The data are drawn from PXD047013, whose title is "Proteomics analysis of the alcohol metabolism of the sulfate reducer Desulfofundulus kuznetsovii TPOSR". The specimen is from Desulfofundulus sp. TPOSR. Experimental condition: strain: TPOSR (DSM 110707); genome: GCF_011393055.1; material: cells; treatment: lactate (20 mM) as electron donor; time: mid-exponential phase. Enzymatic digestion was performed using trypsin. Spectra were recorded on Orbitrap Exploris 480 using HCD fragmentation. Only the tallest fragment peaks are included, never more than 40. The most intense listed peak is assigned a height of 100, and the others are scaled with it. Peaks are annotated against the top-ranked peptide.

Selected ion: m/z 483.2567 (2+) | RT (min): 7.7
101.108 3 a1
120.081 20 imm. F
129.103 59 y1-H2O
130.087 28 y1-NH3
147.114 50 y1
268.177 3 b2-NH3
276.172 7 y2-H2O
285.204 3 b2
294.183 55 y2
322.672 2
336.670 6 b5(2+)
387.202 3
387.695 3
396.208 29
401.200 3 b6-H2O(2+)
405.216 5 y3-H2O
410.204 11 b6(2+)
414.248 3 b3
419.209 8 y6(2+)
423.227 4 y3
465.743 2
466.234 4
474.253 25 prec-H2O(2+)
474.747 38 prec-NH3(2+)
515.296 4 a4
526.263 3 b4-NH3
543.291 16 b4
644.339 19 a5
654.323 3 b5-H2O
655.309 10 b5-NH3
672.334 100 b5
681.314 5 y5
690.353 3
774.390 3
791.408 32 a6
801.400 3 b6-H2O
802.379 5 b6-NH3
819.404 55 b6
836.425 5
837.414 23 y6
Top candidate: KREEEFK
Posterior probability: 0.99
Molecular formula: C42H68N12O14
Theoretical neutral mass: 964.4978 Da
Bond coverage: 6 of 6
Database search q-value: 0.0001
Neutral mass: 964.499 Da
Order taken from the database: none